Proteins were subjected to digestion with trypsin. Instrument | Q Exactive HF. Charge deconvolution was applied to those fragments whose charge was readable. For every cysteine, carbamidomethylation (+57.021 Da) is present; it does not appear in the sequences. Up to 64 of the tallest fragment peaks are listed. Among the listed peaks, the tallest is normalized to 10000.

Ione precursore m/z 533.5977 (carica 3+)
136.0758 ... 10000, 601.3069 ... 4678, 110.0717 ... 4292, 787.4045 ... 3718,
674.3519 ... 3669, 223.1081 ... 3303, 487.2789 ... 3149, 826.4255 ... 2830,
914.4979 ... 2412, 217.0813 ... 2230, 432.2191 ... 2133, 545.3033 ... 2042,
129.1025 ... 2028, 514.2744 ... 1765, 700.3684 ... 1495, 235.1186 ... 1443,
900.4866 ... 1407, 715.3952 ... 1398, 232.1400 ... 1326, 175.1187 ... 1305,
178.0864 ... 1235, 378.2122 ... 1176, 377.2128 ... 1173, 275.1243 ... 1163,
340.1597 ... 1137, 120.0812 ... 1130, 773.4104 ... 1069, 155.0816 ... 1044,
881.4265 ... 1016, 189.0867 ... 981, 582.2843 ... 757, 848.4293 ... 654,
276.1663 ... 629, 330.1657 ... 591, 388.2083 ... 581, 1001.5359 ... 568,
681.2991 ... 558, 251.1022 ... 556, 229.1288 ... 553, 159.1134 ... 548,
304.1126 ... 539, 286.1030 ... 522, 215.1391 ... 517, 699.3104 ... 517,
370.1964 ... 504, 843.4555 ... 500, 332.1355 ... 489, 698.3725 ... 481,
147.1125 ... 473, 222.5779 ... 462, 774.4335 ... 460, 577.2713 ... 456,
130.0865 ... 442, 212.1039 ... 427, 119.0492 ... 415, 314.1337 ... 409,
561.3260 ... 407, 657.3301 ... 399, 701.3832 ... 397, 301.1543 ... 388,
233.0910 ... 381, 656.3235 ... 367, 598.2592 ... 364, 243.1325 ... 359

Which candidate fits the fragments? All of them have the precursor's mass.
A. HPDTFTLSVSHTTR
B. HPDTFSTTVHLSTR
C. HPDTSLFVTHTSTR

Choice A, HPDTFTLSVSHTTR. Matched b and y fragment ions: 13 for A, 6 for B and 5 for C.

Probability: 90%
Interpreted peaks:
y1 175.1187
y2 276.1663
y3 377.2128
y4 514.2744
y5 601.3069
y5 2+ 301.1543
y6 700.3684
y7 787.4045
y8 900.4866
y9 1001.5359
b2 235.1186
b5 598.2592
b6 699.3104
b3-H2O 332.1355
b6-H2O 681.2991
b8-H2O 881.4265
internal-PDT 314.1337
internal-HTT 340.1597
imm. H 110.0717
imm. F 120.0812